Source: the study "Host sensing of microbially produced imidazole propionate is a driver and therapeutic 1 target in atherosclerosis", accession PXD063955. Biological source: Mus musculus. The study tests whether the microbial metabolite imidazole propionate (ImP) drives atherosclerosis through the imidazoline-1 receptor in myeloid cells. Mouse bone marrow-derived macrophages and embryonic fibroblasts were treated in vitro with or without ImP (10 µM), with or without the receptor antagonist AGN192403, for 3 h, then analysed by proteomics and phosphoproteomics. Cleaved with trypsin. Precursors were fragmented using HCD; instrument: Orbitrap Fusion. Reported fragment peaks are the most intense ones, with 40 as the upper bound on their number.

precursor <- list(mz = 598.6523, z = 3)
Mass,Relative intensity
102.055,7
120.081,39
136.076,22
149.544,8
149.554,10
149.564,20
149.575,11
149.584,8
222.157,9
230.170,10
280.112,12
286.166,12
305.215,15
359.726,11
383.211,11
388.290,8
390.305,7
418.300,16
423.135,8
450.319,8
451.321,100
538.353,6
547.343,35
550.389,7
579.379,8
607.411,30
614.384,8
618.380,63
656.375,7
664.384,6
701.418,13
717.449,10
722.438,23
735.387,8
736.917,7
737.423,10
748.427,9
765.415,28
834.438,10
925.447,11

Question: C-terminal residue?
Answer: K (lysine).

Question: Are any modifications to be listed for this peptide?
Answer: Yes, it bears a TMTpro tag on the N-terminus, oxidation on M4, carbamidomethylation on C5 and a TMTpro tag on K10.

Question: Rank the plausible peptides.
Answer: (tmtpro)-LEAM(ox)C(cam)FDGVK(tmtpro) (confidence 99%)

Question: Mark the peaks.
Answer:
  102.055 immonium E
  120.081 immonium F
  305.215 cleaved tag
  390.305 a1
  418.300 b1
  423.135 internal C(cam)FD
  451.321 y1
  547.343 b2
  550.389 y2
  607.411 y3
  618.380 b3
  701.418 b4-CH4SO
  722.438 y4
  737.423 a4
  765.415 b4
  925.447 b5

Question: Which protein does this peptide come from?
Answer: Eukaryotic translation initiation factor 1A, X-chromosomal (Eif1ax, Q8BMJ3), residues 47 to 56; it is shared, with other genes numbering 1.

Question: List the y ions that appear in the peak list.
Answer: y1, y2, y3 and y4.

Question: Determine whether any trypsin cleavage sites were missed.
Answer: No missed sites.